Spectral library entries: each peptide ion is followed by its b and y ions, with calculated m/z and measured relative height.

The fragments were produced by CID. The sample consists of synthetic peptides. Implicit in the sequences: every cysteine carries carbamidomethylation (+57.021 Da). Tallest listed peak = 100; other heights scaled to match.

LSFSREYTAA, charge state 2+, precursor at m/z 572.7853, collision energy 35
(201.123, 5) [b2],
(262.140, 7) [y3],
(348.192, 1) [b3],
(355.677, 3) [y6^2+],
(360.687, 1) [b6^2+],
(399.193, 2) [y7^2+],
(425.203, 4) [y4],
(435.224, 3) [b4],
(442.219, 5) [b7^2+],
(472.727, 23) [y8^2+],
(492.743, 16) [b8^2+],
(516.243, 10) [y9^2+],
(528.261, 100) [b9^2+],
(554.246, 50) [y5],
(591.325, 5) [b5],
(710.347, 6) [y6],
(720.367, 12) [b6],
(797.379, 11) [y7],
(883.431, 44) [b7],
(944.447, 19) [y8],
(984.479, 40) [b8],
(1031.479, 4) [y9],
(1055.516, 3) [b9]

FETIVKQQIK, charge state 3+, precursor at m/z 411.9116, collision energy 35
(277.118, 14) [b2],
(322.708, 2) [y5^2+],
(372.242, 6) [y6^2+],
(378.166, 1) [b3],
(428.784, 3) [y7^2+],
(479.308, 100) [y8^2+],
(516.314, 3) [y4],
(543.830, 37) [y9^2+],
(644.409, 2) [y5],
(743.477, 2) [y6]

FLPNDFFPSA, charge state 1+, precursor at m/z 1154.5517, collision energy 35
(421.208, 5) [y4],
(587.282, 5) [b5],
(734.351, 15) [b6],
(881.419, 100) [b7],
(894.399, 78) [y8],
(978.472, 3) [b8],
(1065.504, 8) [b9]

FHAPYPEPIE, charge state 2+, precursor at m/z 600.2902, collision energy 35
(261.145, 11) [y2],
(285.135, 7) [b2],
(308.648, 2) [b5^2+],
(356.172, 14) [b3],
(357.174, 8) [b6^2+],
(358.197, 55) [y3],
(421.695, 3) [b7^2+],
(453.224, 19) [b4],
(470.222, 37) [b8^2+],
(487.240, 25) [y4],
(526.764, 63) [b9^2+],
(584.293, 67) [y5],
(616.288, 51) [b5],
(713.341, 17) [b6],
(747.356, 7) [y6],
(842.383, 100) [b7],
(844.409, 18) [y7],
(915.446, 3) [y8],
(939.436, 9) [b8],
(1052.520, 24) [b9]